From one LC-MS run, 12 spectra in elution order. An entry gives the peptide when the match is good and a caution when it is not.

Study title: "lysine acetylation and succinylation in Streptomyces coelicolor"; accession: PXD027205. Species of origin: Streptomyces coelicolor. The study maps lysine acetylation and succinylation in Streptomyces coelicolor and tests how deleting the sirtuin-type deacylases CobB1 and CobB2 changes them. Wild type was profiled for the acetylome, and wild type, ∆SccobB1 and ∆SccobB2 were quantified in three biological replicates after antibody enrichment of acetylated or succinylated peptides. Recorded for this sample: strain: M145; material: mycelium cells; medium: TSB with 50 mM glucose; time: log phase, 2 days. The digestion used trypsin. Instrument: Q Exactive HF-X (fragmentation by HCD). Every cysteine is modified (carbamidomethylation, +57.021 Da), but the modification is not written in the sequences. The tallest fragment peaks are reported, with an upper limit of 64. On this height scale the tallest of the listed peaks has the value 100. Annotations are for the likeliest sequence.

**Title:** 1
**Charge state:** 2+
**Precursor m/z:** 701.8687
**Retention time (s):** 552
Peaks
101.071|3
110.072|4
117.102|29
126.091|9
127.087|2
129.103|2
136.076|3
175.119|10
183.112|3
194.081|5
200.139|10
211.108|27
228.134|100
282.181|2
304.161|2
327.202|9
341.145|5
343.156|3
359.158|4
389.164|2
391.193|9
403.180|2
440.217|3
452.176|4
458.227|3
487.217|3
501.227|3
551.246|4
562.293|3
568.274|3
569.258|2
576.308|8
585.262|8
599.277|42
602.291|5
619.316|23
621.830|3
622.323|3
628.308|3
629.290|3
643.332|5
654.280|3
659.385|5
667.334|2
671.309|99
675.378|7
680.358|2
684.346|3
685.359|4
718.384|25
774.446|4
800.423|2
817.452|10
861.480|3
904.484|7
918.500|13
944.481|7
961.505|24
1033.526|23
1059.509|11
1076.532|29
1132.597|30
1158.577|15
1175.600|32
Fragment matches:
ion	m/z
y1	175.119
y2	304.161
y3	391.193
y4	562.293
y5	619.316
y6	718.384
y7	817.452
y8	904.484
y9	961.505
y10	1076.532
y11	1175.600
b2	228.134
b3	327.202
y5-17	602.291
y7-17	800.423
y9-17	944.481
y10-17	1059.509
y11-17	1158.577
y12-18(2+)	643.332
b2-17	211.108
b6-18	568.274
b6-17	569.258
a2	200.139
int VDGS	359.158
immonium Q	101.071
Likeliest peptide: VQVDGSVVGK(+43.01)SER
How sure: 90%
Lower-ranked matches: nothing close
Modifications: carbamylation on K10 | Mass error: +1.2 ppm | Bonds covered: 11 of 12 | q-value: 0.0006 | Species: Streptomyces coelicolor | Precursor neutral mass: 1401.723 Da

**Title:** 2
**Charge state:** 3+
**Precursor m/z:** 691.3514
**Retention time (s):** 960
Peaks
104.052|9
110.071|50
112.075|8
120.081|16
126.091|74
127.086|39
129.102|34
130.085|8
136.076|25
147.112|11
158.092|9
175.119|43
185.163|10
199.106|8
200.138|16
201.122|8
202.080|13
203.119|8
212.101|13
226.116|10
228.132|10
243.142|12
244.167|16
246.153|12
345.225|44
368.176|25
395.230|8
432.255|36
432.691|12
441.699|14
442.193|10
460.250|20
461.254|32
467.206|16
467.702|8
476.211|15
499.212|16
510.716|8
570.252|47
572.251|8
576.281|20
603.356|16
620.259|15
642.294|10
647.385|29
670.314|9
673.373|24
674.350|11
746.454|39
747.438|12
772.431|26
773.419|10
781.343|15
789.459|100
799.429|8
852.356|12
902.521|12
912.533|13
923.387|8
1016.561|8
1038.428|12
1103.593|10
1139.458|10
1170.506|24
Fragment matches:
ion	m/z
y1	175.119
y2	246.153
y3	345.225
y4	432.255
b3	368.176
b4	499.212
b5	570.252
b7	781.343
b8(2+)	441.699
b11	1170.506
b12(2+)	642.294
y1-17	158.092
b8-18(2+)	432.691
b9-18(2+)	476.211
a2	203.119
immonium M	104.052
immonium H	110.071
immonium K(ac)-17	126.091
Likeliest peptide: MVHMAPNTSSNIVSK(+42.01)SVAR via the M+1 peak
How sure: 95%
Lower-ranked matches: nothing close
Modifications: acetylation on K15 | Bonds covered: 11 of 18 | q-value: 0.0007 | Species: Streptomyces coelicolor | Precursor neutral mass: 2071.032 Da (M+1 peak)

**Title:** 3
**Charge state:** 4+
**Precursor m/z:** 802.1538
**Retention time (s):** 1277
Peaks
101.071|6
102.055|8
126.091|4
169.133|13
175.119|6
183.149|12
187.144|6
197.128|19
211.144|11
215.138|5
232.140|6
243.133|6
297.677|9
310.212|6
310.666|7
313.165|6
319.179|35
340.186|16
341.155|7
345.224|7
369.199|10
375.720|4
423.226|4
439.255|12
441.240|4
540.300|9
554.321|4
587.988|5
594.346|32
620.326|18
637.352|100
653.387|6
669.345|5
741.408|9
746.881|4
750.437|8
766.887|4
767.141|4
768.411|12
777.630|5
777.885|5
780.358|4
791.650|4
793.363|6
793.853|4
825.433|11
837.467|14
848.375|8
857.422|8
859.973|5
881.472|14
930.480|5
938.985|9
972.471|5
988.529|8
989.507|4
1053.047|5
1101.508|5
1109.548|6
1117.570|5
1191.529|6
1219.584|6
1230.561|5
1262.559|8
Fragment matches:
ion	m/z
y1	175.119
y2	232.140
y3	369.199
y5	637.352
y5(2+)	319.179
y6	750.437
y6(2+)	375.720
y7	837.467
y14(2+)	746.881
y16(2+)	881.472
y16(3+)	587.988
y17(2+)	938.985
y18(2+)	988.529
y19(2+)	1053.047
y20(2+)	1117.570
y22(2+)	1219.584
b2	197.128
b3	310.212
b4	439.255
b5	540.300
b6	653.387
b7	768.411
b8	825.433
b9	972.471
b10	1101.508
b11	1230.561
b15(2+)	857.422
y5-17	620.326
y5-17(2+)	310.666
y17-17(2+)	930.480
a2	169.133
int PL-28	183.149
int TL-28	187.144
int PL	211.144
int TL	215.138
int LE	243.133
int PLE	340.186
int PLETL	554.321
int PLETLD	669.345
immonium Q	101.071
immonium E	102.055
Likeliest peptide: VPLETLDGM(+15.99)EEVDIRPGTQSGQSIPK(+43.01)HGR
How sure: 90%
Lower-ranked matches: nothing close
Modifications: oxidation on M9 and carbamylation on K26 | Mass error: +0.9 ppm | Bonds covered: 19 of 28 | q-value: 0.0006 | Species: Streptomyces coelicolor | Precursor neutral mass: 3204.586 Da

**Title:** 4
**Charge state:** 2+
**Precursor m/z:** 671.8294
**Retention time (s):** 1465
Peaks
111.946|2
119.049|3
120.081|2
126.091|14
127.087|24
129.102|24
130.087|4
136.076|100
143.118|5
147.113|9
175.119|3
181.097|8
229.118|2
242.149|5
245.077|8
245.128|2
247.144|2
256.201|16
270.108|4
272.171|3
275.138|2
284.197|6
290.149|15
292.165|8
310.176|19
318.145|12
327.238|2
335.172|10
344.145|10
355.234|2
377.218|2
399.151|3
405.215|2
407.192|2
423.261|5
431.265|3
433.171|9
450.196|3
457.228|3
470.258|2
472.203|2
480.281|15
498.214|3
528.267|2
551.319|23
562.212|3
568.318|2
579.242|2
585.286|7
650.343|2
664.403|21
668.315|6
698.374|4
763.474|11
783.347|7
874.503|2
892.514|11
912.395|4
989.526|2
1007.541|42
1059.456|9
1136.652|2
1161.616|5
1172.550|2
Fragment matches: none made
Likeliest peptide: no peptide assigned
Precursor neutral mass: 1341.644 Da

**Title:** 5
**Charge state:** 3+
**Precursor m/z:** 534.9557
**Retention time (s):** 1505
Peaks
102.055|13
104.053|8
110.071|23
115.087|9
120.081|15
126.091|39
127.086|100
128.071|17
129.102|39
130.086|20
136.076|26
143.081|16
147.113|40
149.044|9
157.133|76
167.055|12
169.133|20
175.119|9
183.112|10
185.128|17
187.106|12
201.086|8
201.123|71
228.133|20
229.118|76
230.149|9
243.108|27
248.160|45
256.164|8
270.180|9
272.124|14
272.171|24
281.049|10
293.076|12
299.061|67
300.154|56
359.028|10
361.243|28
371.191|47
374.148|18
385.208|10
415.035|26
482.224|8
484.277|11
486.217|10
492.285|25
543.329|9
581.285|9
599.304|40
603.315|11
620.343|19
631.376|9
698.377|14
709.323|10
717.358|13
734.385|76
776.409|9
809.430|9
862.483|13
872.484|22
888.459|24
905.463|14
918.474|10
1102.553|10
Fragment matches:
ion	m/z
y1	147.113
y2	248.160
y3	361.243
y4	492.285
y5	620.343
y6	734.385
b2	229.118
b3	300.154
b4	371.191
b5	484.277
b6	599.304
b7	698.377
y1-18	129.102
y1-17	130.086
y2-18	230.149
y5-17	603.315
y6-17	717.358
b6-18	581.285
a2	201.123
int AA-28	115.087
int AA	143.081
int AL-28	157.133
int AL	185.128
int EA	201.086
int NQ	243.108
int AAL	256.164
int VK(+42.01)	270.180
int EAA	272.124
int NQM	374.148
int DVK(+42.01)	385.208
immonium E	102.055
immonium M	104.053
immonium K(ac)-17	126.091
Likeliest peptide: VEAALDVK(+42.01)NQMLTK via the M+1 peak
How sure: 90%
Lower-ranked matches: nothing close
Modifications: acetylation on K8 | Bonds covered: 12 of 13 | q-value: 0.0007 | Species: Streptomyces coelicolor | Precursor neutral mass: 1601.845 Da (M+1 peak)

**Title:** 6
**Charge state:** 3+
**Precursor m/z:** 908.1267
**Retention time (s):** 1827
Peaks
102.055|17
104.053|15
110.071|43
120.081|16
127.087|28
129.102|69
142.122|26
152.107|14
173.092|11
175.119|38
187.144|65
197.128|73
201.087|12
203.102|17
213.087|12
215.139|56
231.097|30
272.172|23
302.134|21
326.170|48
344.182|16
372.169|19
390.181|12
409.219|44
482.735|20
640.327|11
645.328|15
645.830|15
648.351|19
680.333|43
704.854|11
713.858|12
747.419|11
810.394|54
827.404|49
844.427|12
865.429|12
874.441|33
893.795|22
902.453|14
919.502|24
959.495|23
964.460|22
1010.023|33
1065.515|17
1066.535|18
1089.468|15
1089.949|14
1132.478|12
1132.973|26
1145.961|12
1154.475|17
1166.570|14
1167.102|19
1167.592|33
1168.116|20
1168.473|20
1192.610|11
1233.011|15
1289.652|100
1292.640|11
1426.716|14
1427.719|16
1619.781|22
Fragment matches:
ion	m/z
y1	175.119
y3	409.219
y6	680.333
y7	827.404
y8	964.460
y8(2+)	482.735
y9	1065.515
y10	1166.570
y11(2+)	640.327
y14	1619.781
y14(2+)	810.394
y15(2+)	874.441
y17(2+)	959.495
y18(2+)	1010.023
y21(2+)	1167.102
b22(2+)	1192.610
y15-18(2+)	865.429
immonium M	104.053
immonium H	110.071
immonium F	120.081
Likeliest peptide: MSK(+42.01)SNLTGIKPQDLTTHFGVDAYR via the M+1 peak
How sure: 95%
Lower-ranked matches: nothing close
Modifications: acetylation on K3 | Bonds covered: 14 of 23 | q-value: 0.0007 | Species: Streptomyces coelicolor | Precursor neutral mass: 2721.358 Da (M+1 peak)

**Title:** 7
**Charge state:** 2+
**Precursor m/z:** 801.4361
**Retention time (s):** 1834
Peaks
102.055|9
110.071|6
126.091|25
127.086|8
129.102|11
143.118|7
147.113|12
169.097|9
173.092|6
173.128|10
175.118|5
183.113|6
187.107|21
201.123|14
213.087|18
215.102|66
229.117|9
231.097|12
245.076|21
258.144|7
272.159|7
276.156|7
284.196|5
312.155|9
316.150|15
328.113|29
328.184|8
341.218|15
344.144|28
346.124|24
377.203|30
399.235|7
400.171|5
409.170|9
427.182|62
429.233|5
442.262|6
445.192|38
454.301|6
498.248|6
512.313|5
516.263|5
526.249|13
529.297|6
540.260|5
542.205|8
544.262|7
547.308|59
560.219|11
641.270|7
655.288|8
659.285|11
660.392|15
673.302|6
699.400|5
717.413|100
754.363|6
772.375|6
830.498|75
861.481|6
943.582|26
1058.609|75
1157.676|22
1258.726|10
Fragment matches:
ion	m/z
y1	147.113
y2	276.156
y3	377.203
y4	547.308
y5	660.392
y6	717.413
y7	830.498
y8	943.582
y9	1058.609
y10	1157.676
y11	1258.726
b2	215.102
b3	344.144
b4	445.192
b5	544.262
b6	659.285
b7	772.375
y1-18	129.102
y2-18	258.144
y4-18	529.297
y6-18	699.400
b4-18	427.182
b5-18	526.249
b7-18	754.363
a2	187.107
a3	316.150
a5	516.263
int TV-28	173.128
int TV-18	183.113
int TV	201.123
int ET-18	213.087
int DI	229.117
int ET	231.097
int N(+0.98)E	245.076
int K(+42.01)T	272.159
int IK(+42.01)	284.196
int N(+0.98)ET-18	328.113
int VDI	328.184
int GIK(+42.01)	341.218
int N(+0.98)ET	346.124
int TVDI	429.233
int IGIK(+42.01)	454.301
immonium E	102.055
immonium K(ac)-17	126.091
immonium K(ac)	143.118
Likeliest peptide: VN(+0.98)ETVDIIGIK(+42.01)TEK
How sure: 90%
Lower-ranked matches: nothing close
Modifications: deamidation on N2 and acetylation on K11 | Mass error: +1.0 ppm | Bonds covered: 12 of 13 | Species: Streptomyces coelicolor | Precursor neutral mass: 1600.858 Da

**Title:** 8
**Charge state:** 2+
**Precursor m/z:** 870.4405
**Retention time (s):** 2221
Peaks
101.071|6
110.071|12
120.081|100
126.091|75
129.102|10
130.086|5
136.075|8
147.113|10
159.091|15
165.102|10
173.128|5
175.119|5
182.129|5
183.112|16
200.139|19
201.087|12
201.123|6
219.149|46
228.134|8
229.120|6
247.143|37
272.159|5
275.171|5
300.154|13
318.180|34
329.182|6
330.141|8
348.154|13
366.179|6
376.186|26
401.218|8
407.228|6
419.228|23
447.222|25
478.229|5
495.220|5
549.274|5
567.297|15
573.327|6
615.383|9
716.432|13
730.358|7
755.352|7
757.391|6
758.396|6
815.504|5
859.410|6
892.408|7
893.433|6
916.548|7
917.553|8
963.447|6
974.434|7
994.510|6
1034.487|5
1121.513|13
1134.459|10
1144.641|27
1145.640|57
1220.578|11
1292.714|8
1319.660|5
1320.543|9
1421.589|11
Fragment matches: none made
Likeliest peptide: none found
Precursor neutral mass: 1738.866 Da

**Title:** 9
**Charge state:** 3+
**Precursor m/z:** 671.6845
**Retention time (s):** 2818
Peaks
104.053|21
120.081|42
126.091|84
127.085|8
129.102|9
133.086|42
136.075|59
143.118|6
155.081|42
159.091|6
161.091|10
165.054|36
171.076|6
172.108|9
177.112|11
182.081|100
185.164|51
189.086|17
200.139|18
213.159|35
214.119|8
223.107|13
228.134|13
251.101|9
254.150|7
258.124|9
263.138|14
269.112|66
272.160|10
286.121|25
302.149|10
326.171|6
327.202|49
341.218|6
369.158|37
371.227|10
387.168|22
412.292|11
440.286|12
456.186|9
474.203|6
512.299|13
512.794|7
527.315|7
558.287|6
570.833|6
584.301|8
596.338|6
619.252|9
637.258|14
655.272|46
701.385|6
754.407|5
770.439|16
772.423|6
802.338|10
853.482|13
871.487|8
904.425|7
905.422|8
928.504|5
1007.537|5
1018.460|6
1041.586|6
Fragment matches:
ion	m/z
y1	182.081
y2	269.112
y6	655.272
y7	802.338
b2	213.159
b3	327.202
b4	440.286
b5	527.315
b8	770.439
b9	871.487
b10	1041.586
b11(2+)	570.833
y2-18	251.101
y6-18	637.258
b6-18	596.338
b9-18	853.482
b10-18(2+)	512.299
a2	185.164
a4	412.292
int PG-28	127.085
int PG	155.081
int TS-28	161.091
int TS-18	171.076
int TS	189.086
int NI-28	200.139
int VN	214.119
int NI	228.134
int TK(+42.01)-18	254.150
int TK(+42.01)	272.160
int PGM	286.121
int FPG	302.149
int K(+42.01)VA	341.218
int VTK(+42.01)	371.227
int PGMT	387.168
int PGMTS	474.203
immonium M	104.053
immonium F	120.081
immonium K(ac)-17	126.091
immonium Y	136.075
immonium K(ac)	143.118
Likeliest peptide: IVNISSGVTK(+42.01)VAFPGMTSY
How sure: 99%
Lower-ranked matches: nothing close
Modifications: acetylation on K10 | Mass error: +1.4 ppm | Bonds covered: 12 of 18 | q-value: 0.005 | Species: Streptomyces coelicolor | Precursor neutral mass: 2012.032 Da | Termini: one end was not made by the enzyme

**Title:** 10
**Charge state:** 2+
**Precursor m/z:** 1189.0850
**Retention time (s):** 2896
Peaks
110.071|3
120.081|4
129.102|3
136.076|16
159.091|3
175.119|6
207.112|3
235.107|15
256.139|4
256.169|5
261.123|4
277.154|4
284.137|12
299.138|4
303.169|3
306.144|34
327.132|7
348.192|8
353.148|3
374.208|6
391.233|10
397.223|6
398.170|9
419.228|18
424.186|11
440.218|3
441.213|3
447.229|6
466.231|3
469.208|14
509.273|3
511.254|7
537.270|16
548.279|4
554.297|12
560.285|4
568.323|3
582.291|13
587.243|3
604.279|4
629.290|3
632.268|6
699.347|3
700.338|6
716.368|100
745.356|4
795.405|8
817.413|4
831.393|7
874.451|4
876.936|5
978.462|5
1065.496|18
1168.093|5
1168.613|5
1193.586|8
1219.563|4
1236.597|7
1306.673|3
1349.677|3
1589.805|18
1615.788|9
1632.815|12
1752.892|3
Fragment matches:
ion	m/z
y1	175.119
y4	447.229
y5	548.279
y7	716.368
y8	831.393
y9	978.462
y10	1065.496
y11	1236.597
y12	1349.677
y14	1632.815
b2	235.107
b3	306.144
b4	419.228
b5	582.291
b6	745.356
y7-17	699.347
y11-17	1219.563
y14-17	1615.788
a2	207.112
a4	391.233
a5	554.297
int YP	261.123
int LY	277.154
int PW	284.137
int YY-28	299.138
int YY	327.132
int ALY	348.192
int PWI	397.223
int YYP	424.186
int LYY	440.218
int ALYY	511.254
int LYYP	537.270
int YPWI	560.285
int PWIK(+43.01)	568.323
immonium F	120.081
immonium Y	136.076
immonium W	159.091
Likeliest peptide: YAALYYPWIK(+43.01)SFDPATGQSR
How sure: 90%
Lower-ranked matches: nothing close
Modifications: carbamylation on K10 | Mass error: +0.7 ppm | Bonds covered: 14 of 19 | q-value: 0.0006 | Species: Streptomyces coelicolor | Precursor neutral mass: 2376.155 Da

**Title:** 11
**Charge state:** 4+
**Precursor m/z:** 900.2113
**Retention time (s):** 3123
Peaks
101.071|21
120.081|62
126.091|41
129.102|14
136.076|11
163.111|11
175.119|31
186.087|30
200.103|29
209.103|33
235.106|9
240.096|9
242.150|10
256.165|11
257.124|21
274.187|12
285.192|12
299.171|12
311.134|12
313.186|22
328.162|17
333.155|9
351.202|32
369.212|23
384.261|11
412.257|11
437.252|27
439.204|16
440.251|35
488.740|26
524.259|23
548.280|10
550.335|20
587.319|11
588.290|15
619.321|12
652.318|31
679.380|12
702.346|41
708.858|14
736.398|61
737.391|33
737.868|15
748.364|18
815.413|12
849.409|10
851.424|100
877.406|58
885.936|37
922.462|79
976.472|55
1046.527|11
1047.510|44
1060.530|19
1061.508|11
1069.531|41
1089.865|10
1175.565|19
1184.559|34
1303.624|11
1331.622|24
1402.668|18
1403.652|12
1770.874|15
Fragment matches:
ion	m/z
y1	175.119
y2	274.187
y3	437.252
y4	550.335
y5	679.380
y6	736.398
y7	851.424
y8	922.462
y9	1069.531
y10	1184.559
y11	1331.622
y12	1402.668
y15	1770.874
y15(2+)	885.936
b2	209.103
b5	548.280
b6	619.321
b7	748.364
b8	877.406
b8(2+)	439.204
b9	976.472
b9(2+)	488.740
b10	1047.510
b10(2+)	524.259
b11	1175.565
b11(2+)	588.290
b12	1303.624
b12(2+)	652.318
b13(2+)	708.858
b16(2+)	815.413
a8	849.409
int AQ	200.103
int QL	242.150
int VGV	256.165
int QQ	257.124
int VAQ	299.171
int GVGV	313.186
int AQQ	328.162
int PTK(+42.01)-18	351.202
int PTK(+42.01)	369.212
int PTK(+42.01)A	440.251
int PTK(+42.01)AF	587.319
int PTK(+42.01)AFD	702.346
immonium Q	101.071
immonium F	120.081
immonium K(ac)-17	126.091
immonium Y	136.076
Likeliest peptide: AHPELAEEVAQQLGVGVVPTK(+42.01)AFDFAN(+0.98)GEIYVR
How sure: 90%
Lower-ranked matches: nothing close
Modifications: acetylation on K21 and deamidation on N27 | Mass error: +0.3 ppm | Bonds covered: 24 of 32 | Species: Streptomyces coelicolor | Precursor neutral mass: 3596.816 Da

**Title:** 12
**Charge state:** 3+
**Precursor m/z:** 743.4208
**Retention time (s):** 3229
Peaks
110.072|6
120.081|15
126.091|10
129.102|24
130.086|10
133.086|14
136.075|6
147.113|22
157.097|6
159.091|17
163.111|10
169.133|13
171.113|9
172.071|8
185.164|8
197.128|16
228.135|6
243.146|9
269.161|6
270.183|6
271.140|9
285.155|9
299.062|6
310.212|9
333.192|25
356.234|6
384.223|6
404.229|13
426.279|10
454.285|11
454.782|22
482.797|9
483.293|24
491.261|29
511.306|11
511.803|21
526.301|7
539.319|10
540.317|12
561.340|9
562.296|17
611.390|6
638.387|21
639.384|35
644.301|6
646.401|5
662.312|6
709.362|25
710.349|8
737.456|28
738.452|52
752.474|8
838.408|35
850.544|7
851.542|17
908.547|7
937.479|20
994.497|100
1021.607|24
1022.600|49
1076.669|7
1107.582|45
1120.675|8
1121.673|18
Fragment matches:
ion	m/z
y1	147.113
y2	333.192
y3	404.229
y4	491.261
y5	562.296
y6	709.362
y7	838.408
y8	937.479
y9	994.497
y10	1107.582
b4(2+)	228.135
b5	526.301
b6	639.384
b7	738.452
b8	851.542
b9	908.547
b9(2+)	454.782
b10(2+)	483.293
b11	1022.600
b11(2+)	511.803
b12	1121.673
b12(2+)	561.340
y1-18	129.102
y1-17	130.086
a6	611.390
int GV	157.097
int LG	171.113
int GGG	172.071
int VLG	270.183
int GGGV	271.140
int LGGG	285.155
int PKSA	384.223
immonium F	120.081
immonium W	159.091
Likeliest peptide: (+43.01)-VPKSAIVLGGGVIGVEFASAWK
How sure: 65%
Lower-ranked matches: something else (confidence 35%)
Precursor neutral mass: 2227.241 Da